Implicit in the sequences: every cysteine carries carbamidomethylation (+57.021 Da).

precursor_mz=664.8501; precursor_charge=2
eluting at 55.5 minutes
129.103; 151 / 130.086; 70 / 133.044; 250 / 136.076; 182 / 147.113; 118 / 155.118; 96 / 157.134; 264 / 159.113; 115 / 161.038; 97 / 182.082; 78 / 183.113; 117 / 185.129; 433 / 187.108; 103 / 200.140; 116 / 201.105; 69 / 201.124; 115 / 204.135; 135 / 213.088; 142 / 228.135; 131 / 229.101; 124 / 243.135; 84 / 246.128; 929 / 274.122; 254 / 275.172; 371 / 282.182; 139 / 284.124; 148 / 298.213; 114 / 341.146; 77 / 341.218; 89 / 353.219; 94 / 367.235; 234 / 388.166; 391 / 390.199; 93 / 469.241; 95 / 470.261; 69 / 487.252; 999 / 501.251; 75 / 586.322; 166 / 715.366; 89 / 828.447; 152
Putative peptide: CLNLLEVPDAGK
Conf.: confident
Could also be: -
PTMs: only the fixed ones
Error: +3.8 ppm
Neutral mass: 1327.686 Da
Order taken from the database: C1-L2
Annotation: y1-18 (129.103); y1-17 (130.086); a1 (133.044); y1 (147.113); y2-17 (187.108); LN-28 internal (200.140); y2 (204.135); PD internal (213.088); LN internal (228.135); LE internal (243.135); a2 (246.128); b2 (274.122); y3 (275.172); PDA internal (284.124); PDAG internal (341.146); LNL internal (341.218); b3 (388.166); y4 (390.199); y5-18 (469.241); NLLE internal (470.261); y5 (487.252); b4 (501.251); y6 (586.322); y7 (715.366); y8 (828.447)

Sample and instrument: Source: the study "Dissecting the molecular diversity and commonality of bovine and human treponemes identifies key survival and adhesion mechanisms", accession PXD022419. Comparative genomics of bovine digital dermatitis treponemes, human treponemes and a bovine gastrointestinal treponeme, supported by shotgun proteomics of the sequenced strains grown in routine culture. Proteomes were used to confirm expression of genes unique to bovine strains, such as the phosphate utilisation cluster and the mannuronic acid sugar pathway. Recorded for this sample: material: cell pellet. The proteins were cleaved with trypsin. Run on Q Exactive.